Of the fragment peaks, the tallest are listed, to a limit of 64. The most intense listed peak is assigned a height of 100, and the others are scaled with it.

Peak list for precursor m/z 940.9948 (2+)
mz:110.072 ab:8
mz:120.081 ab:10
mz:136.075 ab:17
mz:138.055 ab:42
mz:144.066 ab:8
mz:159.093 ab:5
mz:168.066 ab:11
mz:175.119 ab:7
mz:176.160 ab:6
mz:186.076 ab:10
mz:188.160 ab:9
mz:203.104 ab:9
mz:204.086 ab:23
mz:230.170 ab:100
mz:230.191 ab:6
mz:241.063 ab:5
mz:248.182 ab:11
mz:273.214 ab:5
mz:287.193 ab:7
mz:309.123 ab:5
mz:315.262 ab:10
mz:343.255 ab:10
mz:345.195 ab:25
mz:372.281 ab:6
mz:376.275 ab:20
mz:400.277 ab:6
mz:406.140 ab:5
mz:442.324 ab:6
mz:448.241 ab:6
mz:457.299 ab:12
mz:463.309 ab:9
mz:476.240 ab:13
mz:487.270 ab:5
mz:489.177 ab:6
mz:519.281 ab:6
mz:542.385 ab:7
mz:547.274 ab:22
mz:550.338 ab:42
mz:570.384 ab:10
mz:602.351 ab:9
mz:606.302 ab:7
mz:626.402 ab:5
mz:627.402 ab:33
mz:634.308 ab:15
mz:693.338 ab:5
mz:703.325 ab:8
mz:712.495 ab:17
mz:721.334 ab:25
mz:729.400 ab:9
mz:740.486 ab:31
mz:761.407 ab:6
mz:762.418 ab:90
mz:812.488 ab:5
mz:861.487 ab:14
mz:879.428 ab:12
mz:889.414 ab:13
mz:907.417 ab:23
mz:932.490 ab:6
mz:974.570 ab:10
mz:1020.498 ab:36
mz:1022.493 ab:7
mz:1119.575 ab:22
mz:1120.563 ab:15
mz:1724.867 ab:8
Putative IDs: {"[+229.1629]-DMASSWLVPDSSK[+229.1629]": "99%"}
Precursor error: -0.3 ppm
Share of listed intensity explained: 54%
Backbone bonds with an ion: 11 of 12
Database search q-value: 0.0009
Protein: Mucin 5AC, oligomeric mucus/gel-forming (A0A9L0SP35)
Residues: 1005-1017
Species: Equus caballus
Neutral mass: 1879.975 Da
Matched peaks: imm(W) (159.09) | cleaved tag (230.17) | b1 (345.20) | y1 (376.28) | a2 (448.24) | y2 (463.31) | b2 (476.24) | a3 (519.28) | b3 (547.27) | y3 (550.34) | b4 (634.31) | b5-H2O (703.33) | b5 (721.33) | y5 (762.42) | y6 (861.49) | a6 (879.43) | b6-H2O (889.41) | b6 (907.42) | prec-NH3 2+ (932.49) | y7 (974.57) | b7 (1020.50) | b8 (1119.58)

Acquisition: Species: Equus caballus. Sample conditions: material: saliva; mixed conditions: acute abdominal disease and healthy horses with pooled internal standard. The digest was prepared with trypsin. Mass spectrometer: Q Exactive Plus.